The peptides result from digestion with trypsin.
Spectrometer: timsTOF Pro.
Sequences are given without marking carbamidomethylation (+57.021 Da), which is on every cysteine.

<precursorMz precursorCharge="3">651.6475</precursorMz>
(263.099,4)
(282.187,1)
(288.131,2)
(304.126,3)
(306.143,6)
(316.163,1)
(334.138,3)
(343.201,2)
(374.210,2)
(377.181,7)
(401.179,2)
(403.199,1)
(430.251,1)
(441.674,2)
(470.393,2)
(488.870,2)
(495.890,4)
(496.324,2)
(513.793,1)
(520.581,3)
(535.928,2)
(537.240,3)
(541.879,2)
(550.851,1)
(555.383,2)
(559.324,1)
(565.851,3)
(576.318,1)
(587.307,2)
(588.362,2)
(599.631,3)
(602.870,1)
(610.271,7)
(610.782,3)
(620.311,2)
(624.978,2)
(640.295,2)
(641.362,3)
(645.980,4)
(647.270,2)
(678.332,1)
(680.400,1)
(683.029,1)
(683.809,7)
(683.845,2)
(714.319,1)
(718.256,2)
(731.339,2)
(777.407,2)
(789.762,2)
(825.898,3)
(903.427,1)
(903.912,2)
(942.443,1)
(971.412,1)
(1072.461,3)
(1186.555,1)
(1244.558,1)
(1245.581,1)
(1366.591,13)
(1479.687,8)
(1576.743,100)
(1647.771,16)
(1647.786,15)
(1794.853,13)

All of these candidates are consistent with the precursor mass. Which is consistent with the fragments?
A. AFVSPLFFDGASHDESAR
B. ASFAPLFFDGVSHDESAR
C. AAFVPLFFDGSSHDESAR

B. b and y ions matched in the spectrum: 2 for A, 12 for B and 2 for C.

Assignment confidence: fairly high
Annotated peaks: b3-H2O at 288.131, b3 at 306.143, y3-NH3 at 316.163, b4 at 377.181, y7++ at 401.179, internal SFAP at 403.199, y11++ at 610.271, internal PLFFD at 620.311, parent-NH3+++ at 645.980, y12++ at 683.809, y6 at 714.319, y13-H2O++ at 731.339, y10 at 1072.461, y12 at 1366.591, y13 at 1479.687, y14 at 1576.743, y15 at 1647.771, y16 at 1794.853